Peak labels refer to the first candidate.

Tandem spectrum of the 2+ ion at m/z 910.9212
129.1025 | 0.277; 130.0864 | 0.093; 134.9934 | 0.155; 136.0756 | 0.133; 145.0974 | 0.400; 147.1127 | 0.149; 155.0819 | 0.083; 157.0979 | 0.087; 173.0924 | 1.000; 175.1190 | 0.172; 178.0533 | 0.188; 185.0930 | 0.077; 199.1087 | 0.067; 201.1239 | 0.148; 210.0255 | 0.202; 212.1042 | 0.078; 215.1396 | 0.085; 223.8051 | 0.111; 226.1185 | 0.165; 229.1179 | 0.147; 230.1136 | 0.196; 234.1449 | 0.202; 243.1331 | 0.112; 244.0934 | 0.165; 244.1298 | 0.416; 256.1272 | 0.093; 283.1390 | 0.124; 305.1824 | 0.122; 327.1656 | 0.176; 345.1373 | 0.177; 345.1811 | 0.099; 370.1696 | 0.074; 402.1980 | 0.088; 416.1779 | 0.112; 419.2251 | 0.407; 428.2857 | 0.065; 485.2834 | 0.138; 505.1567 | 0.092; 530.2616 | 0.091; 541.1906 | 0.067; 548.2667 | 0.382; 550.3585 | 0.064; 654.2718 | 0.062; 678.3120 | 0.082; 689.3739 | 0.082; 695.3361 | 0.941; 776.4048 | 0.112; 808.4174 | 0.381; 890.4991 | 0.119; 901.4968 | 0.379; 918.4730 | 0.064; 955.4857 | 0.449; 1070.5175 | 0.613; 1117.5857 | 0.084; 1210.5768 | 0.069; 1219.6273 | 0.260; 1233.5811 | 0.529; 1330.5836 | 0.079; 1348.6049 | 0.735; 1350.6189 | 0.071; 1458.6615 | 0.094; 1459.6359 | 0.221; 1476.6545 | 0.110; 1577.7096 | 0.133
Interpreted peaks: y1 = 147.1127, y2 = 234.1449, y3 = 305.1824, y4 = 419.2251, y5 = 548.2667, y6 = 695.3361, y7 = 808.4174, y8 = 955.4857, y9 = 1070.5175, y10 = 1233.5811, y11 = 1348.6049, y12 = 1476.6545, y13 = 1577.7096, b2 = 173.0924, b3 = 244.1298, b4 = 345.1811, y1-H2O = 129.1025, y1-NH3 = 130.0864, y4-NH3 = 402.1980, y5-H2O = 530.2616, y6-NH3 = 678.3120, y11-H2O = 1330.5836, y12-H2O = 1458.6615, y12-NH3 = 1459.6359, b2-H2O = 155.0819, b3-H2O = 226.1185, b4-H2O = 327.1656, a2 = 145.0974, internal-TQ-H2O = 212.1042, internal-TQ = 230.1136, internal-QD = 244.0934, internal-ATQD = 416.1779, internal-DYDF = 541.1906, immonium Y = 136.0756
Candidate sequences: {"TAATQDYDFIFENASK": "99%"}
PTMs: none
Formula: C81H117N19O29
Calculated monoisotopic mass: 1819.8265 Da
Mass error: +0.8 ppm
Bonds covered: 14 of 15
Source protein: U3 small nucleolar RNA-associated protein 10 (UTP10, P42945)
Protein's organism: Saccharomyces cerevisiae

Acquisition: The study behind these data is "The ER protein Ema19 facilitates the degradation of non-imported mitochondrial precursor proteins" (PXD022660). The study's record names Chlamydomonas reinhardtii and Saccharomyces cerevisiae. Recorded for this sample: material: cell lysate; medium: full medium with 2% glucose; extract: GFP-Trap co-immunoprecipitation, on-bead tryptic digest. The digestion used trypsin. Instrument of acquisition: Q Exactive HF. Charge deconvolution was applied to those fragments whose charge was readable.